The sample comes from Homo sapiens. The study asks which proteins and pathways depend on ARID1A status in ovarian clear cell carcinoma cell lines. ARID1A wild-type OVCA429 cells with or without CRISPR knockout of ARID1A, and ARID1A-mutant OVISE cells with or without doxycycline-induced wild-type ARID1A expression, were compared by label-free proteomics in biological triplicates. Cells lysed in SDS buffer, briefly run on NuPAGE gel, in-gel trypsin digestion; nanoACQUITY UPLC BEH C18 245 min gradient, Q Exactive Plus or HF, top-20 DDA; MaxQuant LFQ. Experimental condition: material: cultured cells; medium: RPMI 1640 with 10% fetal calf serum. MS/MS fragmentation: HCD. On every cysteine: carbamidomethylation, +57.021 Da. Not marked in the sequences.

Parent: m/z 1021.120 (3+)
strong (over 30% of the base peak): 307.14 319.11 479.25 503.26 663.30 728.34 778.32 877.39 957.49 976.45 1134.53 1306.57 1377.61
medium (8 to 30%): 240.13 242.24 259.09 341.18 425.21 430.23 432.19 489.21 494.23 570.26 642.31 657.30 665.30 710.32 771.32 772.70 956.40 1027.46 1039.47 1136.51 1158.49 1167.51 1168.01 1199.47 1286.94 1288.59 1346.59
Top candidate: SACLGPAAPAAANSSGDGGAAGDGTVVDCPVCK isolated at M+1
P(correct): 85%
Could also be: SACLGPAAPAAAN(deam)SSGDGGAAGDGTVVDCPVCK (prob. 5%)
Elemental formula: C122H198N38O48S3; Source protein: Transcription intermediary factor 1-beta (TRIM28, Q13263); Protein's organism: Homo sapiens; Measured neutral mass: 3060.338 Da (M+1 peak); Order not shown by the fragments: S1-C3, P6-A7, P9-A20, G22-D23, G24-T25, P30-V31, C32-K33
Fragment assignments (first sequence): y2 307.14 | y4 503.26 | y5 663.30 | y6 778.32 | y7 877.39 | y8 976.45 | y10 1134.53 | y12 1306.57 | y13 1377.61 | b3 319.11 | b4 432.19 | b5 489.21 | b7 657.30 | b8 728.34 | y25-NH3++ 1158.49 | b8-H2O 710.32 | internal-PAA 240.13 | internal-PAAAN 425.21